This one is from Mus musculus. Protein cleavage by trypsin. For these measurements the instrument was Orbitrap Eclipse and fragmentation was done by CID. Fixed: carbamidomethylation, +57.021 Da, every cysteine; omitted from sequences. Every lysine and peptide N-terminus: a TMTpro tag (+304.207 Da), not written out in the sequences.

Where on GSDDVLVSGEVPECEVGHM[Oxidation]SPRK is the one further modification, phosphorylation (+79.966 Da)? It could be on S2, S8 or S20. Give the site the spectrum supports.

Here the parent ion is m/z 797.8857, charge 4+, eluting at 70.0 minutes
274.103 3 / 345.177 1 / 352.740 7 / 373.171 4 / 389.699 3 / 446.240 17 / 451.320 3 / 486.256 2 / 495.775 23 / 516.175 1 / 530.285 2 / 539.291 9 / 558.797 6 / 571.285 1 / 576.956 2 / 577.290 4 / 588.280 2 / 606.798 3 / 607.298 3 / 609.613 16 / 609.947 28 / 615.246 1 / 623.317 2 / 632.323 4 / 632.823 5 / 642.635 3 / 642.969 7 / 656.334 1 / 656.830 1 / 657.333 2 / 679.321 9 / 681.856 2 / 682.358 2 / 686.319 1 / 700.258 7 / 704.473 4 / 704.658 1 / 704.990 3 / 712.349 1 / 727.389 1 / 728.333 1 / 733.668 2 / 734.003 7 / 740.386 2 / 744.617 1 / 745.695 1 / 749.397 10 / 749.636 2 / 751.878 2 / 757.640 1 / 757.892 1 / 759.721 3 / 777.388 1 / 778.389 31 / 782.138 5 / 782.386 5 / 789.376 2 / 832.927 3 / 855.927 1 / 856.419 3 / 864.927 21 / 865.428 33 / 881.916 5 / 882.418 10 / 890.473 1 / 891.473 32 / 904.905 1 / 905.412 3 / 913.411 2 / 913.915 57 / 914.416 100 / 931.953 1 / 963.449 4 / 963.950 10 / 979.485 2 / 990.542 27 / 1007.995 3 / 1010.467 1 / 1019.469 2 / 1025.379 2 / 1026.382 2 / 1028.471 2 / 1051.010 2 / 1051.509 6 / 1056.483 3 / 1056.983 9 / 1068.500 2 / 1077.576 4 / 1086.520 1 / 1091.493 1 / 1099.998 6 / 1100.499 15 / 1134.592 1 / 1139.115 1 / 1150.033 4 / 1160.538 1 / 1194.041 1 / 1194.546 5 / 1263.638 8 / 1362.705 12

Compatible with y12^3+ at 609.613, y12^2+ at 913.915 and b11 at 1362.705: S20. Not compatible: S8. Localization to S20 is in line with b5 at 778.389, b6 at 891.473 and y12^2+ at 913.915; localization to S2 is not. The peptide is GSDDVLVSGEVPECEVGHM[Oxidation]S[Phospho]PRK; the site is S20.

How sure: 99%
What each peak is: 914.416 is y12^2+ isotope, 913.915 is y12^2+, 865.428 is y12-H3PO4^2+ isotope, 891.473 is b6, 778.389 is b5, 609.947 is y12^3+ isotope, 990.542 is b7, 864.927 is y12-H3PO4^2+, 609.613 is y12^3+, 1362.705 is b11, 882.418 is y12-CH4SO^2+ isotope, 679.321 is b4, 1263.638 is b10, 642.969 is y13^3+ isotope, 352.740 is y3^2+, 1051.509 is y16-H3PO4^2+ isotope, 1099.998 is y16^2+, 881.916 is y12-CH4SO^2+, 1077.576 is b8, 704.473 is y3, 963.449 is y13^2+, 373.171 is int VSGE, 607.298 is y7^2+ isotope, 1056.483 is y15^2+, 642.635 is y13^3+, 606.798 is y7^2+, 451.320 is y1, 274.103 is int SGE, 704.990 is y15^3+ isotope, 1051.010 is y16-H3PO4^2+, 733.668 is y16^3+, 751.878 is y10-H3PO4^2+, 913.411 is b22^3+, 657.333 is y8^2+ 2nd isotope, 1134.592 is b9, 615.246 is int PECEV, 1091.493 is y16-NH3^2+, 904.905 is y12-H2O^2+, 704.658 is y15^3+, 656.830 is y8^2+ isotope, 656.334 is y8^2+, 516.175 is int PECE, 1194.041 is b20-H3PO4^2+